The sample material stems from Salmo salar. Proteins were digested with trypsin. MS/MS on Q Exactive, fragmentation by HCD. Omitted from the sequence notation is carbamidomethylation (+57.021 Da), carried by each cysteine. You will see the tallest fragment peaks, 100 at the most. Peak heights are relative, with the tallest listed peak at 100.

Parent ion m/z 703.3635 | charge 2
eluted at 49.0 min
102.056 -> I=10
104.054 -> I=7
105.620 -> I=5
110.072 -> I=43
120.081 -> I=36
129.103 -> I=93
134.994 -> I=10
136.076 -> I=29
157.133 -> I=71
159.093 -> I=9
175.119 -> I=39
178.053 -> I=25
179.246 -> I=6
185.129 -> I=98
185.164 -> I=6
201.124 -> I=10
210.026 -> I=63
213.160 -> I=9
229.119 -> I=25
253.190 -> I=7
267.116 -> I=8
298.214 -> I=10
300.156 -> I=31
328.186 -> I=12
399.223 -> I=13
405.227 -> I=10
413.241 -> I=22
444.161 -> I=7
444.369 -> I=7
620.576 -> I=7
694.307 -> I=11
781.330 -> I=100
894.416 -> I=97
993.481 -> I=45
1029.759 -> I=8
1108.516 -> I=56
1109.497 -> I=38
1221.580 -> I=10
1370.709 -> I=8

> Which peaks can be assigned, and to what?
mz,ion
175.119,y1
405.227,y3
694.307,y5
781.330,y6
894.416,y7
993.481,y8
1108.516,y9
1221.580,y10
185.129,b2
298.214,b3
413.241,b4
157.133,a2
185.164,int. VL-CO
201.124,int. LS
213.160,int. VL
229.119,int. LD
300.156,int. ALD
328.186,int. LDV
399.223,int. ALDV
102.056,imm. E
104.054,imm. M

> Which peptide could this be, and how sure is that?
LALDVLSCEVMR (99%)

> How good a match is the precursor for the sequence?
The calculated m/z comes out at 703.3625, for an error of +1.4 ppm.

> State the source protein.
Coronin (coro7, A0ABM3EXN9), residues 321 to 332.

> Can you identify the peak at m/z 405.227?
m/z 405.227 corresponds to y3, i.e. the last 3 residues (VMR), charge 1+.